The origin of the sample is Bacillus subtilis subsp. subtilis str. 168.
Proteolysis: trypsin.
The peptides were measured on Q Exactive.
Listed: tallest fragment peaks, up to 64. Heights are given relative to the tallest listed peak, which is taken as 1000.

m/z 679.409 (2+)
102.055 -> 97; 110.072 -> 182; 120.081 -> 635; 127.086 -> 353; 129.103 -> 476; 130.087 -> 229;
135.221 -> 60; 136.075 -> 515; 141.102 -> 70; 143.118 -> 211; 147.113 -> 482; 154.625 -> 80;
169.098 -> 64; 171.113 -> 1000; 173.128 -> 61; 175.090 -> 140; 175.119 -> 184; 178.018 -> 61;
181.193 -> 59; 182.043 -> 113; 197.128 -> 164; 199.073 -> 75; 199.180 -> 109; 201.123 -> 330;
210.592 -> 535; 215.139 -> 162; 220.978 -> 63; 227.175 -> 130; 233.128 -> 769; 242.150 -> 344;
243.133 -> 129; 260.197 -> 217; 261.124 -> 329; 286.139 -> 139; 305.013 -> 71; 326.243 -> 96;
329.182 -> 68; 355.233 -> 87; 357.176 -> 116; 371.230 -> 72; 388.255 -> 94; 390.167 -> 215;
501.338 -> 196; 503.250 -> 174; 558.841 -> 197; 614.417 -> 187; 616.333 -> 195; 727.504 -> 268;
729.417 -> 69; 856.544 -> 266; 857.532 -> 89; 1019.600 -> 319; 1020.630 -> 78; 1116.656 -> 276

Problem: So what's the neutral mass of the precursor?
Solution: 1356.803 Da, the result of (m/z minus 1.00728) times 2.

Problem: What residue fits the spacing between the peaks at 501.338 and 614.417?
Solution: The distance between the peaks is 113.079, which fits the residue mass of leucine or isoleucine (L/I), 113.084.

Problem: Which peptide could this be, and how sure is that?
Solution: LGAPYELLLQIK
Certainty: very strong, 99%

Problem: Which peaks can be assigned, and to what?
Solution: 102.055 immonium E; 129.103 y1-H2O+; 130.087 y1-NH3+; 136.075 immonium Y; 141.102 internal-AP-CO; 143.118 a2+; 147.113 y1+; 169.098 internal-AP; 171.113 b2+; 199.180 internal-LL-CO; 215.139 internal-EL-CO; 227.175 internal-LL; 233.128 internal-PY-CO; 242.150 b3+; 243.133 internal-EL; 260.197 y2+; 261.124 internal-PY; 355.233 internal-LLQ; 371.230 y3-NH3+; 388.255 y3+; 390.167 internal-PYE; 501.338 y4+; 503.250 internal-PYEL; 558.841 y9++; 614.417 y5+; 616.333 internal-PYELL; 727.504 y6+; 729.417 internal-PYELLL; 856.544 y7+; 1019.600 y8+; 1116.656 y9+

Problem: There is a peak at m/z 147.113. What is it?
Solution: m/z 147.113 = y1+; the last residue (K), charge 1+.

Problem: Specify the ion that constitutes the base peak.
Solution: m/z 171.113 corresponds to b2+, i.e. the first 2 residues (LG), charge 1+.